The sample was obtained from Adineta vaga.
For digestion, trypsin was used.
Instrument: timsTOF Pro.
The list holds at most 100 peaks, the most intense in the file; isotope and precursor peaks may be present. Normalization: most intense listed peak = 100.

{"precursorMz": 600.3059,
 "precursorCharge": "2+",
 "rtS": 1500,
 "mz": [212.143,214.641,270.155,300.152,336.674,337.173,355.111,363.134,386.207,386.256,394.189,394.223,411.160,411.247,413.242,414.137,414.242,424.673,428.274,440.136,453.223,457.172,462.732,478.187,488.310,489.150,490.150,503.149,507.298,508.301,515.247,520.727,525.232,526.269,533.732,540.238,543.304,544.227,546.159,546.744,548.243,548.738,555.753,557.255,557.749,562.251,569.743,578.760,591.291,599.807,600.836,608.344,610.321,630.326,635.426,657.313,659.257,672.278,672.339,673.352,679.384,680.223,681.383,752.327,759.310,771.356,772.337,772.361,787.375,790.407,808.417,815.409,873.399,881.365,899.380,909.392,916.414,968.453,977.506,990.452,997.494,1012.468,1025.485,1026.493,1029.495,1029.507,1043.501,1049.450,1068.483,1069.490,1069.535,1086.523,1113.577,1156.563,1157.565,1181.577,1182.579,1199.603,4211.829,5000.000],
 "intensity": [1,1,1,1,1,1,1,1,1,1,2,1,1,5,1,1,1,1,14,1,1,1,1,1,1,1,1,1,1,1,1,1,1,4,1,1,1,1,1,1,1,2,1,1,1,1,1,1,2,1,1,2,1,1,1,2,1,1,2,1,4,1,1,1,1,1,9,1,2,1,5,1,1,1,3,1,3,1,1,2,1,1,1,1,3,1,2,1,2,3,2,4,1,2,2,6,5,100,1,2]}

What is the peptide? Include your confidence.
LGIEDEDPRR
Match probability: 99%
Alternative assignments: none in contention

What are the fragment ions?
1199.603,precursor
428.274,y3
772.337,b7
411.247,y3-NH3
1086.523,y9
526.269,y4-NH3
1029.495,y8
1069.490,y9-NH3
899.380,y7-NH3
916.414,y7
591.291,precursor-H2O^2+
787.375,y6
394.189,y6^2+
657.313,b6
672.339,y5
515.247,y8^2+
336.674,y5^2+
413.242,b4
1025.485,b9
543.304,y4
1026.493,b9 iso1
337.173,y5^2+ iso1
489.150,internal EDED
1012.468,y8-NH3
997.494,a9
414.242,b4 iso1